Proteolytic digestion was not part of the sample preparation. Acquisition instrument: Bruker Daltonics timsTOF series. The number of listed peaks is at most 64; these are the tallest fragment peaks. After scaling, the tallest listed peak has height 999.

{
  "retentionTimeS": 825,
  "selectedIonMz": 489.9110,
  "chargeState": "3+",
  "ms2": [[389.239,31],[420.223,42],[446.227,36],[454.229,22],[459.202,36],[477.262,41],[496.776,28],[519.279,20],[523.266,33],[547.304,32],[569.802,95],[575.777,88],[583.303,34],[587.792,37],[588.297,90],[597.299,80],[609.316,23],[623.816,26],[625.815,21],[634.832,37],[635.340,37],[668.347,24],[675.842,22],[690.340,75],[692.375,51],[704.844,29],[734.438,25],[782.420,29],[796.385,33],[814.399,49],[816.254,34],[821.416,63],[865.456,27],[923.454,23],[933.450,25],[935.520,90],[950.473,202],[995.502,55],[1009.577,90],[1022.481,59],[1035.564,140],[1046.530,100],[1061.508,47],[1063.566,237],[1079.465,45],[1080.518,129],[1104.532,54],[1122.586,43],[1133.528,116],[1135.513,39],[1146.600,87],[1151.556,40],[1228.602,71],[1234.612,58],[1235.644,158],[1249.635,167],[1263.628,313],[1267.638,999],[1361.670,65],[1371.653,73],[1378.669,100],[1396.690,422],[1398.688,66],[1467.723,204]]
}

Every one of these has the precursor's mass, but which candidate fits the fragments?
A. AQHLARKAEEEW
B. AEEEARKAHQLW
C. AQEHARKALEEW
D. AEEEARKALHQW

(B)

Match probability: 99%
Annotated peaks: {"y3": 446.227, "y8-NH3 2+": 496.776, "y9 2+": 569.802, "b10 2+": 575.777, "y4": 583.303, "b11-NH3 2+": 623.816, "y10-NH3 2+": 625.815, "y11-NH3 2+": 690.340, "y6": 782.420, "b7-H2O": 796.385, "b7": 814.399, "y8": 1009.577, "b9": 1022.481, "b10-NH3": 1133.528, "a11": 1235.644, "y10-H2O": 1249.635, "b11": 1263.628, "y10": 1267.638, "y11-H2O": 1378.669, "y11": 1396.690, "p": 1467.723}